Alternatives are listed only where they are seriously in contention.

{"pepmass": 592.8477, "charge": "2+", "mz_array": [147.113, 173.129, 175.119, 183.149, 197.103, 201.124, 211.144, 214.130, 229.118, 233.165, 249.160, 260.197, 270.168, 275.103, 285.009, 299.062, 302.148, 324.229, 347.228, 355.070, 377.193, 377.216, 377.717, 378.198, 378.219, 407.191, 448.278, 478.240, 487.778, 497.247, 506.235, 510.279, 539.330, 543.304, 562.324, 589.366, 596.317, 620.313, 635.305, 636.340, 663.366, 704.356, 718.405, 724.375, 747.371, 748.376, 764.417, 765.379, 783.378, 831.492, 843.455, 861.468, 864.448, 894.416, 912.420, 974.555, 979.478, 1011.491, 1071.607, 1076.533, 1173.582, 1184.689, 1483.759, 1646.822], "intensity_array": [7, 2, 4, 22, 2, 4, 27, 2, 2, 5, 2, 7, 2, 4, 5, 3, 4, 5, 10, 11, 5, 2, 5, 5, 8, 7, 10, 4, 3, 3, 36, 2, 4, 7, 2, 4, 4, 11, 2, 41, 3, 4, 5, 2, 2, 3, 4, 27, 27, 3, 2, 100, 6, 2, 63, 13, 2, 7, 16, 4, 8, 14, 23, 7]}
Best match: IPLPTTLASGSK
Confidence: 99%
Formula: C53H93N13O17 | Mass error: -0.3 ppm | Intensity explained: 35% | Bond coverage: 8 of 11 | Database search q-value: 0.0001 | Source protein: Transmembrane protein 131 (Tmem131, O70472) | Location: 1502-1513 | Protein's organism: Mus musculus | Order taken from the database: L7-A8, S9-S11
Peak identities: 147.113 (y1+), 378.198 (y4+), 562.324 (y6+), 663.366 (y7+), 764.417 (y8+), 861.468 (y9+), 974.555 (y10+), 487.778 (y10++), 1071.607 (y11+), 211.144 (b2+), 324.229 (b3+), 843.455 (y9-H2O+), 183.149 (a2+), 1184.689 (precursor+)

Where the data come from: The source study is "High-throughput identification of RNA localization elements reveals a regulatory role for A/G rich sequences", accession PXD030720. Sample origin: Mus musculus. The sample: material: RNA pull-down eluate from differentiated neuronal cell lysate; extract: desthiobiotinylated RNA affinity purification. The digesting enzyme was trypsin. The spectra were recorded on Q Exactive HF. Fragment m/z values are singly charged equivalents where a charge could be assigned, and as recorded otherwise.